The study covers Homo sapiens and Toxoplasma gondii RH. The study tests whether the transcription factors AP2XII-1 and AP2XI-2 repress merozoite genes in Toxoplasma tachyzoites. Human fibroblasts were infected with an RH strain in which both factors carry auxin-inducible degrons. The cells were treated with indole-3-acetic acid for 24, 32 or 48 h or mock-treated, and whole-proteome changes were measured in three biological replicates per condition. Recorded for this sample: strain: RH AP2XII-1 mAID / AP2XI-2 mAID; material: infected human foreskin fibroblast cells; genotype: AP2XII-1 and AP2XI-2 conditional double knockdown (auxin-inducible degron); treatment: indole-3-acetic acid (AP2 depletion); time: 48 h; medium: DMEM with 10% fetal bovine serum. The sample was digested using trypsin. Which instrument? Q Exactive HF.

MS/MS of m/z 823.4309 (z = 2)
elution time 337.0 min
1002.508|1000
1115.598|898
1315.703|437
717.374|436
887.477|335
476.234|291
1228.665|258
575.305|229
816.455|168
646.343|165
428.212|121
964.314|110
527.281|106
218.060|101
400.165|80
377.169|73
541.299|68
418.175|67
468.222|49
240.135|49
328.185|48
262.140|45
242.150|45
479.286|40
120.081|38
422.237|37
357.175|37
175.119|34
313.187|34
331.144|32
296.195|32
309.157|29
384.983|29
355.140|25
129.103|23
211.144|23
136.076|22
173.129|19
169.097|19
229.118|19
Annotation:
- 262.140: y2
- 377.169: y3
- 476.234: y4
- 575.305: y5
- 646.343: y6
- 717.374: y7
- 816.455: y8
- 887.477: y9
- 1002.508: y10
- 1115.598: y11
- 1228.665: y12
- 1315.703: y13
- 218.060: b2
- 331.144: b3
- 418.175: b4
- 129.103: y1-H2O
- 400.165: b4-H2O
- 229.118: int(LD)
- 242.150: int(AVA)
- 313.187: int(AVAA)
- 357.175: int(DAVA)
What it could be:
1. GC[Carbamidomethyl]LSLLDAVAAVVDDK (99%)
PTMs: carbamidomethylation on C2; Chemical formula: C70H120N18O25S; Calculated mass: 1644.8393 Da; Precursor mass error: +4.8 ppm; Organism: Toxoplasma gondii; Neutral mass: 1644.847 Da; Order taken from the database: G1-C2, D15-K16